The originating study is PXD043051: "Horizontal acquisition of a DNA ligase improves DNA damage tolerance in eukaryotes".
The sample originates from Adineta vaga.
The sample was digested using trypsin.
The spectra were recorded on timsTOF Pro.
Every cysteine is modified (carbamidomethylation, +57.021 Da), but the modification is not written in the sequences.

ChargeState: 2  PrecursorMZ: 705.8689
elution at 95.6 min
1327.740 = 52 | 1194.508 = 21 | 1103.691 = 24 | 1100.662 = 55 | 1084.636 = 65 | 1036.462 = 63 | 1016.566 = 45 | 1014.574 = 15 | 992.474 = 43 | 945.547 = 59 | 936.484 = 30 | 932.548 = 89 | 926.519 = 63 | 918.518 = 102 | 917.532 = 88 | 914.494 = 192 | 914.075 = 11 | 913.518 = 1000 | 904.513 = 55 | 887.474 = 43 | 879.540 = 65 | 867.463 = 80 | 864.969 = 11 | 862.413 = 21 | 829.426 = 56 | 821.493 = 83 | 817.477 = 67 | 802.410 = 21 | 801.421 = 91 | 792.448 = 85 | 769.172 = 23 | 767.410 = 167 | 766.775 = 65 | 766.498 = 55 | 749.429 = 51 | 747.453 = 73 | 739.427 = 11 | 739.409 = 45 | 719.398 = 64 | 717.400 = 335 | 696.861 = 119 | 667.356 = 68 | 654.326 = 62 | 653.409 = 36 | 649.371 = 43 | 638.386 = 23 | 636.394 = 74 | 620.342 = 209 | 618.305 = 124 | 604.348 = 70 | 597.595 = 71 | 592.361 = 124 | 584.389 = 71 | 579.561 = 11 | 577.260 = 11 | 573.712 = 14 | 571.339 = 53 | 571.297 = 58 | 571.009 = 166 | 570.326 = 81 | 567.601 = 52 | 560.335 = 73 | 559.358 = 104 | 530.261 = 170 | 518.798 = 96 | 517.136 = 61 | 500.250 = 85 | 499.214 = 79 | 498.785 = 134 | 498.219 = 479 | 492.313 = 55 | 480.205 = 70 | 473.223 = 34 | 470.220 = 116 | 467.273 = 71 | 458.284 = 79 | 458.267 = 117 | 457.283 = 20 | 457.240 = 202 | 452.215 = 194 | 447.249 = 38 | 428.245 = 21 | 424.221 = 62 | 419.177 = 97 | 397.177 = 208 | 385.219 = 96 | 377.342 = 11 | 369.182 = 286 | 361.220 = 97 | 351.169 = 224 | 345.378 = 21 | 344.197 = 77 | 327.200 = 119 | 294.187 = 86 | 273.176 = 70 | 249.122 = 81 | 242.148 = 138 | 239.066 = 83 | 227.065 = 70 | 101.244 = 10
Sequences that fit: {"[Glu->pyro-Glu]-EDGLTPVFIYFK": "75%"}
Precursor neutral mass: 1409.723 Da
Peak assignments: 227.065: b2, 294.187: y2, 344.197: internal-PVF, 397.177: b4, 424.221: internal-FIY, 457.240: y3, 457.283: internal-PVFI, 480.205: b5-H2O, 498.219: b5, 498.785: y8-H2O^2, 570.326: y4, 577.260: b6-H2O, 620.342: internal-PVFIY, 696.861: precursor-H2O^2, 717.400: y5, 767.410: internal-PVFIYF, 913.518: y7, 936.484: b9-H2O, 1014.574: y8